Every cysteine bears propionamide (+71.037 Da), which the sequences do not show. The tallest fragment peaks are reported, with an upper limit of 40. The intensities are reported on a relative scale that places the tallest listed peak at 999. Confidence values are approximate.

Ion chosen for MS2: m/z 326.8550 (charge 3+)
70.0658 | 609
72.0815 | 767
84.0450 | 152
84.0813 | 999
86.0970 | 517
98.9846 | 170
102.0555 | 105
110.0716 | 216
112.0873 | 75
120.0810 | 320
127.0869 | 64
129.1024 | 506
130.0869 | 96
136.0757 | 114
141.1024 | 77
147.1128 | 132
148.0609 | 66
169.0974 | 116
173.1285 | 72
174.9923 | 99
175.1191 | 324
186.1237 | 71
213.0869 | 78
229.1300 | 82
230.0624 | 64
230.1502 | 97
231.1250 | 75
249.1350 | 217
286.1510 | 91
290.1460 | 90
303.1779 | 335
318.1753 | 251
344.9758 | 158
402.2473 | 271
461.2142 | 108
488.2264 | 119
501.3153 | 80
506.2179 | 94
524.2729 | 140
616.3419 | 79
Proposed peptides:
1. KHPDVVQR | 0.99
PTMs: none | Calculated mass: 977.5407 Da | Cleavages seen: 5 of 7 | Neutral mass: 977.543 Da | Residues whose order the peaks leave open: K1-P3
Annotated peaks:
70.0658 | 609 (imm. P)
72.0815 | 767 (imm. V)
84.0450 | 152 (imm. Q-NH3)
84.0813 | 999 (imm. K-NH3)
86.0970 | 517 (?)
98.9846 | 170 (?)
102.0555 | 105 (?)
110.0716 | 216 (imm. H)
112.0873 | 75 (imm. R-NH3)
120.0810 | 320 (?)
127.0869 | 64 (?)
129.1024 | 506 (?)
130.0869 | 96 (?)
136.0757 | 114 (?)
141.1024 | 77 (?)
147.1128 | 132 (?)
148.0609 | 66 (?)
169.0974 | 116 (?)
173.1285 | 72 (?)
174.9923 | 99 (?)
175.1191 | 324 (y1)
186.1237 | 71 (?)
213.0869 | 78 (?)
229.1300 | 82 (?)
230.0624 | 64 (?)
230.1502 | 97 (?)
231.1250 | 75 (?)
249.1350 | 217 (b2-NH3)
286.1510 | 91 (y2-NH3)
290.1460 | 90 (?)
303.1779 | 335 (y2)
318.1753 | 251 (?)
344.9758 | 158 (?)
402.2473 | 271 (y3)
461.2142 | 108 (b4-NH3)
488.2264 | 119 (?)
501.3153 | 80 (y4)
506.2179 | 94 (?)
524.2729 | 140 (?)
616.3419 | 79 (y5)

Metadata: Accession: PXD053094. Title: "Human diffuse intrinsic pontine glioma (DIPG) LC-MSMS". The material is from Homo sapiens. Sample details: material: anti-Flag immunoprecipitate from whole-cell lysate; extract: Flag affinity pull-down, SDS-PAGE gel bands. Peptides were produced with trypsin as the protease. Instrument and fragmentation method: Q Exactive HF, HCD.